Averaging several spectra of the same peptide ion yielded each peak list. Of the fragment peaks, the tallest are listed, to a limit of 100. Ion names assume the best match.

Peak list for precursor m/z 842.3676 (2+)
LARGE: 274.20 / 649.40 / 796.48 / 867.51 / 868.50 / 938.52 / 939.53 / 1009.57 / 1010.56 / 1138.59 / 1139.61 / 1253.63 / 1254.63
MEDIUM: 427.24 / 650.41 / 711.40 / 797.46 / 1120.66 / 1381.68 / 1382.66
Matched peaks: 274.20 y2, 938.52 y8, 867.51 y7, 1009.57 y9, 796.48 y6, 1253.63 y11, 1138.59 y10, 939.53 y8 13C, 1010.56 y9 13C, 649.40 y5, 868.50 y7 13C, 1254.63 y11 13C, 1139.61 y10 13C, 797.46 y6 13C, 650.41 y5 13C, 1381.68 y12, 1120.66 y10-18, 1382.66 y12 13C
Ranked matches: {"TSNQDEAAAFMEDVR": 0.99}
Elemental formula: C68H106N20O28S; Matched intensity: 98%; Bond coverage: 9 of 14

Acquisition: In terms of species, the sample is from Zea mays. Method used for fragmentation: HCD. Expect fragment mass errors of up to 0.5 m/z.